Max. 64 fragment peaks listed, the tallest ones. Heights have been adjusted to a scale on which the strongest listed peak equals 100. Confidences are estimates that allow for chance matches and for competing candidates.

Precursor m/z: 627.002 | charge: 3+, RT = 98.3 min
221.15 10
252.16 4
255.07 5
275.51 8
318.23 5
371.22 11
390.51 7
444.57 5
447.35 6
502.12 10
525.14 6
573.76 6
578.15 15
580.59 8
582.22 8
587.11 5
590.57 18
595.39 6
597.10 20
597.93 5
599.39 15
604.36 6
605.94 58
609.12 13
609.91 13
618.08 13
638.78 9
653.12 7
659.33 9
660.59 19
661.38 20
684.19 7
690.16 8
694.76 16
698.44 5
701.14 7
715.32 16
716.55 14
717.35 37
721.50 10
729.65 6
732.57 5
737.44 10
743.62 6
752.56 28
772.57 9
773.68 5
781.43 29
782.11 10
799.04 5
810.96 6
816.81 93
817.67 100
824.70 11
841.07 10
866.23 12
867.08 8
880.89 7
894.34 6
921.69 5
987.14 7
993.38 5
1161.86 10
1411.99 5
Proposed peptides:
* M(+15.99)VAELDNPYILITDKK	0.99
PTMs: oxidation on M1
Bond coverage: 9 of 15
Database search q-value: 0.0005
Source protein: Chaperonin GroEL (groL, A0A4P9CBZ7)
Residues: 209-224
Neutral mass: 1877.984 Da
Residues whose order the peaks leave open: D6-Y9, T13-K16
Fragment annotation:
b3	318.23
b4	447.35
b9^2	525.14
y15^3	578.15
y5	604.36
b11^2	638.78
y11^2	660.59
b12^2	694.76
y6	717.35
y13^2	781.43
y14^2	816.81

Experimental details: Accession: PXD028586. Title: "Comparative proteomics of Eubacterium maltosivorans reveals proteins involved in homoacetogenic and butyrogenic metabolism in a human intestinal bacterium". Origin (species): Eubacterium maltosivorans. Recorded for this sample: material: cells; time: late exponential phase. Proteins were proteolysed with trypsin. MS instrument: LTQ Orbitrap | fragmentation: CID. Fragment tolerance: 0.5 m/z.